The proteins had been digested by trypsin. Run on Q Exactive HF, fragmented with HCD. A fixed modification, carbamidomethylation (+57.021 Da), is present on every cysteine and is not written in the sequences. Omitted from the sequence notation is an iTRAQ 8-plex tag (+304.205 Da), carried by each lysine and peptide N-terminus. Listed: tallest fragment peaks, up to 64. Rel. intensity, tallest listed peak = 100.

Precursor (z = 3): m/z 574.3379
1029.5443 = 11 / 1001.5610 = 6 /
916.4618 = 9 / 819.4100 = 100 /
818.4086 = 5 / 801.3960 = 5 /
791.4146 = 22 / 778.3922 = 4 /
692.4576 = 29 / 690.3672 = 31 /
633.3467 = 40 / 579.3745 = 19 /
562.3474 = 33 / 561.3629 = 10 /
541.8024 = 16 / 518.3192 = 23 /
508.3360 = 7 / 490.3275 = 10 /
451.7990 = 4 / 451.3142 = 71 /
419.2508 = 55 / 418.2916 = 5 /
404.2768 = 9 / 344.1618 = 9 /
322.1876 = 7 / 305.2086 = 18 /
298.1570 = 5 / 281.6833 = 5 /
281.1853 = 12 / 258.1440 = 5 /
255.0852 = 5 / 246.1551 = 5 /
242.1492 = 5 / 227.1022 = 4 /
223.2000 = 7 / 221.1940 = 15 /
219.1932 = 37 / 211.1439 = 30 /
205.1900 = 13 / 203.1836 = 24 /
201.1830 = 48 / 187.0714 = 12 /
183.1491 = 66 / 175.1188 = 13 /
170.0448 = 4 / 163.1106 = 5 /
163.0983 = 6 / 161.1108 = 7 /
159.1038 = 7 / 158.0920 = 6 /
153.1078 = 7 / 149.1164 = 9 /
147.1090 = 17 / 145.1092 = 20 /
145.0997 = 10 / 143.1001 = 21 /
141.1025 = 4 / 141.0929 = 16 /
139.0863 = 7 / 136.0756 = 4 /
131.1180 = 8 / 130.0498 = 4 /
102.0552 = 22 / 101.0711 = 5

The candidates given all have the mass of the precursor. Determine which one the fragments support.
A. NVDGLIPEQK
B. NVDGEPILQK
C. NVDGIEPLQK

NVDGEPILQK, listed as B.

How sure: almost certain, 99%
Identified fragments:
* 451.3142 = y1
* 579.3745 = y2
* 692.4576 = y3
* 451.7990 = y5^2+
* 419.2508 = b1
* 518.3192 = b2
* 633.3467 = b3
* 690.3672 = b4
* 819.4100 = b5
* 916.4618 = b6
* 1029.5443 = b7
* 561.3629 = y2-18
* 562.3474 = y2-17
* 801.3960 = b5-18
* 490.3275 = a2
* 791.4146 = a5
* 183.1491 = internal PI-28
* 187.0714 = internal GE
* 211.1439 = internal PI
* 227.1022 = internal EP
* 242.1492 = internal LQ
* 101.0711 = imm(Q)
* 102.0552 = imm(E)
* 305.2086 = intact tag